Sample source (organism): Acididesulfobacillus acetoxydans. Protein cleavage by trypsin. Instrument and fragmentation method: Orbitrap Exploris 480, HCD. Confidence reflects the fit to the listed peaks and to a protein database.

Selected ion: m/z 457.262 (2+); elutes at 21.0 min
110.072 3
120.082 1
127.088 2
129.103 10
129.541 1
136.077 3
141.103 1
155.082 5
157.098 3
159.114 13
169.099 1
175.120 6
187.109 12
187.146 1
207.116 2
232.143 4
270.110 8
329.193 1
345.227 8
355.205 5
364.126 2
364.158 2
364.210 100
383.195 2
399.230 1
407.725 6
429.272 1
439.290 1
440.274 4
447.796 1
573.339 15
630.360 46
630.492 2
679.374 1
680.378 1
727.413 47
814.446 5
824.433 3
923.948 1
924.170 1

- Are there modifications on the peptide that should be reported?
  No, nothing to report.

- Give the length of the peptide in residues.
  Residue count: 9.

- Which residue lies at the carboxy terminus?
  R = arginine.

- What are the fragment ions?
  - 127.088: internal PG-28
- 155.082: internal PG
- 159.114: a2
- 169.099: b2-18
- 175.120: y1
- 187.109: b2
- 232.143: y2
- 270.110: internal PGD
- 345.227: y3
- 355.205: y7-18^2+
- 364.210: y7^2+
- 383.195: internal PGDI
- 407.725: y8^2+
- 573.339: y5
- 630.360: y6
- 727.413: y7
- 814.446: y8

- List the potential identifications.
  VSPGDILGR
Assignment confidence: firm

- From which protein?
  UPF0229 protein ABC1477 (DEACI_1901, A0A8S0XWT2), residues 84 to 92.